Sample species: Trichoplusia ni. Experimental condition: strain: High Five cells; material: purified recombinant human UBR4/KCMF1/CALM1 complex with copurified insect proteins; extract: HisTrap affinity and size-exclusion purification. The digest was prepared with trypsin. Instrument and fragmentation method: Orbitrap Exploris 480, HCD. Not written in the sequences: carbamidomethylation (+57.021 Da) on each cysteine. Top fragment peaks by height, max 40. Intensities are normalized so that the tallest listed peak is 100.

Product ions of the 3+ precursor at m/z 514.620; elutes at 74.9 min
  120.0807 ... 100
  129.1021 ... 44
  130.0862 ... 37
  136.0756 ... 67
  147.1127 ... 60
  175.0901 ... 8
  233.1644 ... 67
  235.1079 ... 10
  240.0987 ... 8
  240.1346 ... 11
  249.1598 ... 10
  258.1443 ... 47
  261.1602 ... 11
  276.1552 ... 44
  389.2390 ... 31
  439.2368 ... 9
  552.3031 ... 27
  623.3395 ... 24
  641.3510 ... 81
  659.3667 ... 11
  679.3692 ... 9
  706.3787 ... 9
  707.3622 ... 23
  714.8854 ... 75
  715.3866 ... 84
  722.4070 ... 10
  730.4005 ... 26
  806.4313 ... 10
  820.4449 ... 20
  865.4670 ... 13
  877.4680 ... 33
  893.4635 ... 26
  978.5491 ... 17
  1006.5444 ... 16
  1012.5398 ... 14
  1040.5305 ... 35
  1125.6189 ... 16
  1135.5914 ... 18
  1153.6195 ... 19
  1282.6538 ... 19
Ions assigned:
120.0807	F immonium
129.1021	y1-H2O
130.0862	y1-NH3
136.0756	Y immonium
147.1127	y1
233.1644	a2
235.1079	internal-AY
258.1443	y2-H2O
261.1602	b2
276.1552	y2
389.2390	y3
552.3031	y4
623.3395	y5
641.3510	y11++
706.3787	y12-NH3++
714.8854	y12++
715.3866	y12++ isotope
722.4070	y6
820.4449	b7
1125.6189	a10
1153.6195	b10
Assignment: IFFRAGQVAYLEK - near certain
Mods: none | Monoisotopic mass: 1540.8402 Da | Backbone bonds with an ion: 8 of 12 | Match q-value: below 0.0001 | From protein: Unconventional myosin-Va isoform X1 (LOC113499869, A0A7E5W6V9) | Protein positions: 754-766 | Taxon: Trichoplusia ni